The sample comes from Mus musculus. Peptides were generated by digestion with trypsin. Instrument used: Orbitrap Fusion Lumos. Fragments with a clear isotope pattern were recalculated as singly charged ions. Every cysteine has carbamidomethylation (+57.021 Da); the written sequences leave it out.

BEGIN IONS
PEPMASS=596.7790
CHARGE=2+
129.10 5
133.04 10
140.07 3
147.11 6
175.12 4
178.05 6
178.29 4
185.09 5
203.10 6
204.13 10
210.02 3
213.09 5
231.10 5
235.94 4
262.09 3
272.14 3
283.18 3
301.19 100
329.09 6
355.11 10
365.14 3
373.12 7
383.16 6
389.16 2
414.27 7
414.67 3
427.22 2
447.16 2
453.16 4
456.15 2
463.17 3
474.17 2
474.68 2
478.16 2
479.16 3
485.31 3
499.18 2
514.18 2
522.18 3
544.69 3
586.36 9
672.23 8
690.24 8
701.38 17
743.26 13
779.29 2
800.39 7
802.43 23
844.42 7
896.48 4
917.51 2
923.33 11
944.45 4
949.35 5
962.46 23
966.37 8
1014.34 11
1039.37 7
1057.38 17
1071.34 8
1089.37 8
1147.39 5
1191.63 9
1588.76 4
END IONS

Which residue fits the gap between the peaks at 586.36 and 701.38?
The residue matching the gap of 115.02 is aspartate (D), residue mass 115.03.

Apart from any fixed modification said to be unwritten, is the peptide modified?
None.

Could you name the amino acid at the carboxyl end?
Lysine, written K.

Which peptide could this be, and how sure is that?
- ETCTDTALPGK [0.99]

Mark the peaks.
y1: 147.11
y2: 204.13
y3: 301.19
y4: 414.27
y5: 485.31
y6: 586.36
y7: 701.38
y8: 802.43
y9: 962.46
b2: 231.10
b7: 779.29
y1-H2O: 129.10
y3-H2O: 283.18
y9-H2O: 944.45
b2-H2O: 213.09
b3-H2O: 373.12
b4-H2O: 474.17
b6-H2O: 690.24
a2: 203.10
int. TC: 262.09
int. TDTA: 389.16
int. TCTD: 478.16
Imm-C(cam): 133.04

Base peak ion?
m/z: 301.19 | Ion: y3 | Description: the last 3 residues (PGK), charge 1+

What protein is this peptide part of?
Lamina-associated polypeptide 2, isoforms alpha/zeta (Tmpo, Q61033), residues 252 to 262.